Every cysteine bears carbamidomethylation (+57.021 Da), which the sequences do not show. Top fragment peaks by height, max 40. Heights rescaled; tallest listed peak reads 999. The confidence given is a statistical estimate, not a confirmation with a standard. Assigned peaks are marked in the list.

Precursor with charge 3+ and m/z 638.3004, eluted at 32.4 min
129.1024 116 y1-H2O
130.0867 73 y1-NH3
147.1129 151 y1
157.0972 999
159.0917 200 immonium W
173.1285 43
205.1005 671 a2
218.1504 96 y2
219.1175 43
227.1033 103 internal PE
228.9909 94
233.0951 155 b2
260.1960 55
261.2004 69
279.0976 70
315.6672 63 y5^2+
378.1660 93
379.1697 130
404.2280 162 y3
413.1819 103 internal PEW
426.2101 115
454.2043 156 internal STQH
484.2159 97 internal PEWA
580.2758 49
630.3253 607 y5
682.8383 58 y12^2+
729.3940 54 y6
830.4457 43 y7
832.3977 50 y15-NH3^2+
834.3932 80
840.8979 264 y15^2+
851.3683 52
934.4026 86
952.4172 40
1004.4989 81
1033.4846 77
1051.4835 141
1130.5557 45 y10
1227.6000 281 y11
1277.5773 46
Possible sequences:
1. TMSTQHPDNATVPEWAK, 99%
Mods: none; Theoretical neutral mass: 1911.8785 Da; Explained intensity: 60%; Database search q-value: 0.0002; Measured neutral mass: 1911.879 Da

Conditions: The sample: organism: Metallosphaera javensis; material: whole cells; treatment: none (host monoculture). The digestion used trypsin. Instrument: Orbitrap Exploris 480 (fragmentation by HCD).